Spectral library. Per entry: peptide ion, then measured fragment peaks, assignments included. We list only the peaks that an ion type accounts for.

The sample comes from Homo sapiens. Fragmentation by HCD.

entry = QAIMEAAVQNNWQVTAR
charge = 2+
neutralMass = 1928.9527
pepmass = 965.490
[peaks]
    172.109=6 [a2]
    175.120=10 [y1]
    182.093=7 [b2-18]
    200.105=43 [b2]
    228.135=4 [int. VQ]
    245.135=6 [int. IM]
    246.158=8 [y2]
    261.092=20 [int. ME]
    285.195=6 [a3]
    295.179=9 [b3-18]
    296.162=18 [b3-17]
    313.190=64 [b3]
    332.130=26 [int. MEA]
    347.207=52 [y3]
    446.274=12 [y4]
    556.250=7 [b5-17]
    574.337=30 [y5]
    627.291=22 [b6-17]
    644.314=9 [b6]
    698.320=12 [b7-17]
    715.346=11 [b7]
    760.411=24 [y6]
    874.456=20 [y7]
    956.982=44 [parent-17(2+)]
    988.503=55 [y8]
    1116.566=100 [y9]
    1215.632=71 [y10]
    1286.674=67 [y11]
    1357.711=36 [y12]
    1358.708=42 [y12 iso1]
    1486.754=34 [y13]
    1617.794=21 [y14]
    1618.798=27 [y14 iso1]
//
Confidence: 99%

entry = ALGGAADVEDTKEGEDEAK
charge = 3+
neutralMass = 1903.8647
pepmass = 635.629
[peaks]
    102.056=8 [imm. E]
    129.102=16 [y1-18]
    130.087=9 [y1-17]
    147.113=14 [y1]
    157.134=100 [a2]
    185.129=28 [b2]
    186.088=15 [int. GGA]
    200.103=4 [int. GAA]
    201.124=4 [y2-17]
    218.150=14 [y2]
    242.150=5 [b3]
    257.126=8 [int. GGAA]
    258.107=7 [int. AAD]
    329.182=4 [y3-18]
    625.776=7 [y11(2+)]
    648.284=15 [y6]
    675.306=9 [y12(2+)]
    732.819=8 [y13(2+)]
    759.317=6 [y7-18]
    759.832=4 [y14-17(2+)]
    768.338=12 [y14(2+)]
    777.328=10 [y7]
    803.861=9 [y15(2+)]
    832.369=7 [y16(2+)]
    851.874=4 [y17-18(2+)]
    860.879=38 [y17(2+)]
    861.381=48 [y17(2+) iso1]
    905.414=6 [y8]
    1006.477=13 [y9]
    1121.487=11 [y10]
    1232.513=4 [y11-18]
    1250.542=19 [y11]
    1349.592=6 [y12]
    1464.615=7 [y13]
//
Confidence: 99%